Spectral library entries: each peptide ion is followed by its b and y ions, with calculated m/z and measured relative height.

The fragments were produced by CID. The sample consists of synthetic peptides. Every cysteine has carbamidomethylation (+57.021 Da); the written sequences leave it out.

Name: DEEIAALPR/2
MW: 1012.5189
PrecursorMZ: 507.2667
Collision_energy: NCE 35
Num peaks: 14
175.119 7 y1
245.077 15 b2
272.172 48 y2
374.119 32 b3
385.256 51 y3
456.293 53 y4
487.203 67 b4
527.330 100 y5
558.241 39 b5
629.278 41 b6
640.414 27 y6
742.362 41 b7
769.457 15 y7
839.415 2 b8

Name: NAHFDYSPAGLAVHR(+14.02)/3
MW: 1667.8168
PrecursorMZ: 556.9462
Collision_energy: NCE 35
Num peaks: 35
189.135 8 y1
213.135 2 y3(2+)
248.653 10 y4(2+)
305.195 16 y5(2+)
323.146 8 b3
326.194 22 y2
333.706 18 y6(2+)
374.656 2 b6(2+)
418.172 84 b7(2+)
425.262 62 y3
461.267 10 y9(2+)
466.698 18 b8(2+)
470.215 8 b4
496.299 100 y4
502.217 10 b9(2+)
530.728 40 b10(2+)
542.799 16 y10(2+)
585.242 8 b5
587.270 32 b11(2+)
600.312 16 y11(2+)
609.383 18 y5
622.788 26 b12(2+)
666.405 58 y6
672.323 4 b13(2+)
673.846 70 y12(2+)
737.442 16 y7
740.852 8 b14(2+)
742.376 26 y13(2+)
748.305 18 b6
777.894 2 y14(2+)
834.494 14 y8
835.337 44 b7
1003.427 8 b9
1060.448 26 b10
1173.532 4 b11

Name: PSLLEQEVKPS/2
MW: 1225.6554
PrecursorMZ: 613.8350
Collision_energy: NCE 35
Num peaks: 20
185.092 4 b2
203.103 55 y2
280.158 9 y5(2+)
298.176 12 b3
331.198 34 y3
411.260 9 b4
430.266 14 y4
540.303 20 b5
559.309 11 y5
561.314 13 b10(2+)
565.309 10 y10(2+)
668.361 10 b6
687.367 15 y6
797.404 24 b7
816.410 28 y7
896.472 64 b8
929.494 17 y8
1024.567 100 b9
1042.578 9 y9
1129.610 5 y10

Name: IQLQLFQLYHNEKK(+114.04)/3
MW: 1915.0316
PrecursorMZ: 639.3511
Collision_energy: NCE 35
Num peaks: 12
242.150 7 b2
355.234 2 b3
466.733 1 y6(2+)
523.275 2 y7(2+)
587.304 3 y8(2+)
596.377 4 b5
660.838 10 y9(2+)
717.380 11 y10(2+)
769.395 1 y5
781.410 12 y11(2+)
837.952 100 y12(2+)
901.981 5 y13(2+)

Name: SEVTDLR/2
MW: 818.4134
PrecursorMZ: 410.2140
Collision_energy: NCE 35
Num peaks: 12
175.119 36 y1
252.642 1 y4(2+)
288.203 39 y2
316.150 40 b3
366.698 6 y6(2+)
403.230 14 y3
417.198 43 b4
504.278 100 y4
532.225 13 b5
603.346 6 y5
645.309 47 b6
732.389 4 y6

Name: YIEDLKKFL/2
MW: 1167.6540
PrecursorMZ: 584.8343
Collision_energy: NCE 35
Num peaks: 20
277.155 41 b2
279.170 21 y2
324.726 9 y5(2+)
382.239 5 y6(2+)
406.197 9 b3
407.265 23 y3
445.753 4 b7(2+)
446.761 41 y7(2+)
503.303 50 y8(2+)
519.287 64 b8(2+)
521.224 39 b4
535.360 20 y4
634.308 11 b5
648.444 23 y5
762.403 18 b6
763.471 41 y6
890.498 29 b7
892.514 100 y7
1005.598 4 y8
1037.567 4 b8

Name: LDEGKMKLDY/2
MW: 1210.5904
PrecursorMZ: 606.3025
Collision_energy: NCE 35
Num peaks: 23
182.081 4 y1
229.118 16 b2
297.108 15 y2
358.161 6 b3
401.710 8 b7(2+)
410.192 6 y3
415.182 3 b4
427.726 6 y7(2+)
458.252 6 b8(2+)
492.247 61 y8(2+)
515.766 100 b9(2+)
538.287 10 y4
543.277 7 b5
549.760 36 y9(2+)
669.328 25 y5
674.318 9 b6
797.423 6 y6
802.413 24 b7
854.444 26 y7
915.497 20 b8
983.487 14 y8
1030.524 6 b9
1098.514 4 y9